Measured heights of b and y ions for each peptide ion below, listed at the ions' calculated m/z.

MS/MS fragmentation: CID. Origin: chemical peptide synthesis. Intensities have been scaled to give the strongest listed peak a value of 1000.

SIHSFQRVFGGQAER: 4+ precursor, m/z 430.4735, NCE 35
856.442; 2 <b7>
816.424; 3 <y14++>
764.369; 10 <y7>
700.341; 16 <b6>
672.844; 529 <b12++>
617.300; 1000 <y6>
608.815; 652 <b11++>
580.304; 381 <b10++>
574.302; 18 <y10++>
572.283; 68 <b5>
560.279; 92 <y5>
544.618; 227 <y14+++>
510.273; 84 <y9++>
506.924; 125 <y13+++>
503.257; 54 <y4>
478.259; 147 <b8++>
472.577; 208 <b13+++>
448.898; 373 <b12+++>
432.227; 9 <y11+++>
432.222; 9 <y8++>
406.212; 193 <b11+++>
387.205; 154 <b10+++>
383.204; 38 <y10+++>
382.688; 38 <y7++>
375.199; 988 <y3>
368.198; 71 <b9+++>
350.674; 25 <b6++>
338.182; 33 <b3>
319.175; 20 <b8+++>
309.154; 8 <y6++>
304.162; 314 <y2>
286.645; 53 <b5++>
286.152; 27 <b7+++>
280.643; 35 <y5++>
252.132; 77 <y4++>
213.111; 28 <b4++>
201.123; 83 <b2>
188.103; 102 <y3++>
175.119; 99 <y1>
152.584; 5 <y2++>

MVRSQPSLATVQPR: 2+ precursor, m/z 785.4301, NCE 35
1395.741; 37 <b13>
1339.744; 1 <y12>
1298.688; 393 <b12>
1183.643; 453 <y11>
1170.630; 181 <b11>
1096.611; 157 <y10>
1071.562; 98 <b10>
970.514; 139 <b9>
968.552; 1000 <y9>
899.477; 73 <b8>
871.500; 112 <y8>
786.393; 2 <b7>
719.910; 38 <y13++>
699.361; 13 <b6>
698.374; 45 <b13++>
671.383; 140 <y6>
670.376; 138 <y12++>
602.308; 155 <b5>
600.346; 100 <y5>
536.284; 40 <b10++>
499.299; 52 <y4>
484.780; 10 <y9++>
474.249; 82 <b4>
450.242; 14 <b8++>
436.253; 8 <y8++>
400.230; 57 <y3>
393.700; 10 <b7++>
392.737; 5 <y7++>
387.217; 118 <b3>
272.172; 74 <y2>
231.116; 9 <b2>

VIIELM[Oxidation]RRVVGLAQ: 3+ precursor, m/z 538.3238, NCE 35
871.507; 1 <b7>
757.448; 6 <y13++>
742.457; 19 <y7>
733.947; 1000 <b13++>
715.406; 1 <b6>
700.906; 191 <y12++>
698.429; 349 <b12++>
644.364; 11 <y11++>
641.887; 11 <b11++>
613.376; 35 <b10++>
586.356; 1 <y6>
579.842; 4 <y10++>
568.370; 1 <b5>
563.842; 8 <b9++>
523.300; 8 <y9++>
514.308; 2 <b8++>
487.287; 4 <y5>
455.286; 1 <b4>
388.219; 5 <y4>
331.198; 3 <y3>
326.244; 1 <b3>
218.114; 26 <y2>
213.160; 14 <b2>

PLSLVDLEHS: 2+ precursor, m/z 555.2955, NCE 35
1012.531; 75 <y9>
1004.541; 3 <b9>
899.447; 1000 <y8>
867.482; 62 <b8>
812.415; 155 <y7>
738.440; 18 <b7>
699.331; 344 <y6>
625.356; 106 <b6>
600.262; 311 <y5>
510.329; 141 <b5>
506.769; 8 <y9++>
502.774; 228 <b9++>
485.235; 142 <y4>
450.227; 11 <y8++>
411.260; 114 <b4>
406.711; 3 <y7++>
372.151; 38 <y3>
350.169; 3 <y6++>
298.176; 147 <b3>
243.109; 67 <y2>
211.144; 237 <b2>

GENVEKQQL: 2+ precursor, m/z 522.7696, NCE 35
913.437; 150 <b8>
858.468; 129 <y7>
785.379; 608 <b7>
744.425; 167 <y6>
657.320; 83 <b6>
645.357; 841 <y5>
529.225; 78 <b5>
516.314; 306 <y4>
494.259; 46 <y8++>
457.222; 1000 <b8++>
429.738; 346 <y7++>
400.183; 454 <b4>
393.193; 122 <b7++>
388.219; 78 <y3>
329.164; 1 <b6++>
301.114; 170 <b3>
260.160; 177 <y2>
258.661; 2 <y4++>
187.071; 68 <b2>

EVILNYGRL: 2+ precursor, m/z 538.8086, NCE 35
947.567; 54 <y8>
945.515; 110 <b8>
848.499; 80 <y7>
789.414; 8 <b7>
735.415; 147 <y6>
732.393; 38 <b6>
622.331; 174 <y5>
569.329; 15 <b5>
508.288; 201 <y4>
474.287; 86 <y8++>
473.261; 1000 <b8++>
455.286; 117 <b4>
424.753; 101 <y7++>
368.211; 12 <y6++>
345.224; 89 <y3>
342.202; 62 <b3>
288.203; 25 <y2>
254.648; 2 <y4++>
229.118; 124 <b2>

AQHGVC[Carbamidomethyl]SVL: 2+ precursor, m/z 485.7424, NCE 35
839.383; 178 <b8>
771.382; 8 <y7>
740.314; 61 <b7>
653.282; 84 <b6>
634.323; 4 <y6>
577.301; 4 <y5>
493.252; 51 <b5>
478.233; 71 <y4>
450.224; 13 <y8++>
420.195; 1000 <b8++>
394.183; 18 <b4>
386.195; 8 <y7++>
370.661; 57 <b7++>
337.162; 16 <b3>
327.145; 8 <b6++>
318.202; 20 <y3>
247.130; 1 <b5++>
231.170; 29 <y2>
200.103; 13 <b2>

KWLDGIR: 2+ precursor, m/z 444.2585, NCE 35
759.415; 1000 <y6>
713.398; 30 <b6>
600.314; 11 <b5>
573.336; 560 <y5>
543.293; 157 <b4>
460.251; 119 <y4>
428.266; 47 <b3>
380.211; 22 <y6++>
345.224; 338 <y3>
315.182; 38 <b2>
288.203; 26 <y2>
287.171; 6 <y5++>
272.150; 16 <b4++>
175.119; 49 <y1>